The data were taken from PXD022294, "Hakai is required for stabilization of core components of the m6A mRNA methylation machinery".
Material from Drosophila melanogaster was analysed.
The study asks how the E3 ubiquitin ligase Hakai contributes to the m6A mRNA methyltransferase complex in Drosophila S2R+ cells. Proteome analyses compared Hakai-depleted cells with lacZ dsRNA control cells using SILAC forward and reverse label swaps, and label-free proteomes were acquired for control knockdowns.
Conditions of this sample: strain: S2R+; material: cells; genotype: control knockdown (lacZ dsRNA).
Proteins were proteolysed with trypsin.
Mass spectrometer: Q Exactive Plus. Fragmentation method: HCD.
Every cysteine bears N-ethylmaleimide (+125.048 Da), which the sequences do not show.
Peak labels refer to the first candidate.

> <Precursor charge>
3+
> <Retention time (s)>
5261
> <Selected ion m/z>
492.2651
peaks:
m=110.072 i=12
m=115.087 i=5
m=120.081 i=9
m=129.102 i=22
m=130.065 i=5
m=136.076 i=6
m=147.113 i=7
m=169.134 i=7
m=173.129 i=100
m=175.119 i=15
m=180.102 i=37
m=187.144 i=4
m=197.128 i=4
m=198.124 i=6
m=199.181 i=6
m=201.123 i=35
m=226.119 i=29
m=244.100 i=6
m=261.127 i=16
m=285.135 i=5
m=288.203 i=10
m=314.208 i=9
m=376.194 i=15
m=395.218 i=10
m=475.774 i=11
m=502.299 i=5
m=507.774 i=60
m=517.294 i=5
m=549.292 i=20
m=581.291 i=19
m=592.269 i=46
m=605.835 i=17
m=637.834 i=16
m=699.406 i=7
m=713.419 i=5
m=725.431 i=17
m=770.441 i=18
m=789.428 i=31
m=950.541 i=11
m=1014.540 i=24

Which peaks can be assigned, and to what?
mz,ion
175.12,y1 +R
288.20,y2 +L
789.43,y6
395.22,y6 2+
1014.54,y8 +PQ
507.77,y8 2+
581.29,y9 2+ +M[+15.9949]
637.83,y10 2+ +L
201.12,b2 +SL
314.21,b3 +L
725.43,y6-CH4SO
950.54,y8-CH4SO
475.77,y8-CH4SO 2+
549.29,y9-CH4SO 2+
605.84,y10-CH4SO 2+
173.13,a2
198.12,internal PQ-CO
226.12,internal PQ
261.13,internal LM[+15.9949]

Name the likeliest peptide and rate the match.
1. SLLM[+15.9949]PQPM[+15.9949]KELR | high
Probable co-eluting peptide: KIETLNAITDSNR/3 at m/z 492.27, with y3 376.19, y5 592.27, b6 699.41, b7 770.44